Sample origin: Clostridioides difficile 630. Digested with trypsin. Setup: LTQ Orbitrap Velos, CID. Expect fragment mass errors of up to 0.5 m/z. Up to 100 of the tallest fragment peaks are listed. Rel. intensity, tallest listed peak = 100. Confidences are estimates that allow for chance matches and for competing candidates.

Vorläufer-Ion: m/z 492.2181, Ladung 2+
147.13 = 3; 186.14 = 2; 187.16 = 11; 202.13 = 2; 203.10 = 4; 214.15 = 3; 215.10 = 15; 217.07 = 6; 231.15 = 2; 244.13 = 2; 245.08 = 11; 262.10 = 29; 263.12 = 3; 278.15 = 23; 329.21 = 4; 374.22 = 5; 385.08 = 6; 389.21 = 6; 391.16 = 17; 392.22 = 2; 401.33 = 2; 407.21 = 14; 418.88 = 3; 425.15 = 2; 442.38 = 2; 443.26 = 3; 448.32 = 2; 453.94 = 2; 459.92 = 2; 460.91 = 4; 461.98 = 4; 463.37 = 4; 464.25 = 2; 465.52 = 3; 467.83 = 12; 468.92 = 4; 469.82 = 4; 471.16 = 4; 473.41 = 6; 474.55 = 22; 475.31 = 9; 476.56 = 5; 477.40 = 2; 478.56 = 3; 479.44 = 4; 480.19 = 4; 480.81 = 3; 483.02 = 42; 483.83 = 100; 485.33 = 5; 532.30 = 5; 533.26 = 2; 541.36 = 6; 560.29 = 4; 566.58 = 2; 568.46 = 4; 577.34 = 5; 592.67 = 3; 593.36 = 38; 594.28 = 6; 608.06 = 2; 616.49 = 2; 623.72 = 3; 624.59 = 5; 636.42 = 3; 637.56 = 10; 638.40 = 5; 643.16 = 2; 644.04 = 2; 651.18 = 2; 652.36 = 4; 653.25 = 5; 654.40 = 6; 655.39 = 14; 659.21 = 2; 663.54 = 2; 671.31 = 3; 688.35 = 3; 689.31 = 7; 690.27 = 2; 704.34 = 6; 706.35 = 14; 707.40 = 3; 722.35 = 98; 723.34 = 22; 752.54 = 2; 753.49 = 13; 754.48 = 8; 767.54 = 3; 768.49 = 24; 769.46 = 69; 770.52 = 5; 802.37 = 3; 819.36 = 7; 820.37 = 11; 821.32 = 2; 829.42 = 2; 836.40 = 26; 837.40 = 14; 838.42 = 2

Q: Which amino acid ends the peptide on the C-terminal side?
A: Residue: lysine (K).

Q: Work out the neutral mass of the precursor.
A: Multiplying (m/z − 1.00728) by 2 gives a neutral mass of 982.422 Da.

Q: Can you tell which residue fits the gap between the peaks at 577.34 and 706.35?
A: They sit 129.01 apart, and that matches glutamate (E) (residue mass 129.04).

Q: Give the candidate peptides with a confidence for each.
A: FNEWEMK
Est. probability: 0.99

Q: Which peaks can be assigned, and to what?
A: 147.13 (y1+), 244.13 (b2-H2O+), 245.08 (b2-NH3+), 262.10 (b2+), 278.15 (y2+), 374.22 (b3-NH3+), 389.21 (y3-H2O+), 391.16 (b3+), 392.22 (b3+ isotope), 407.21 (y3+), 483.02 (p-H2O++), 560.29 (b4-NH3+), 577.34 (b4+), 593.36 (y4+), 594.28 (y4+ isotope), 688.35 (b5-H2O+), 689.31 (b5-NH3+), 690.27 (b5-NH3+ isotope), 704.34 (y5-H2O+), 706.35 (b5+), 707.40 (b5+ isotope), 722.35 (y5+), 723.34 (y5+ isotope), 820.37 (b6-NH3+), 821.32 (b6-NH3+ isotope), 836.40 (y6+)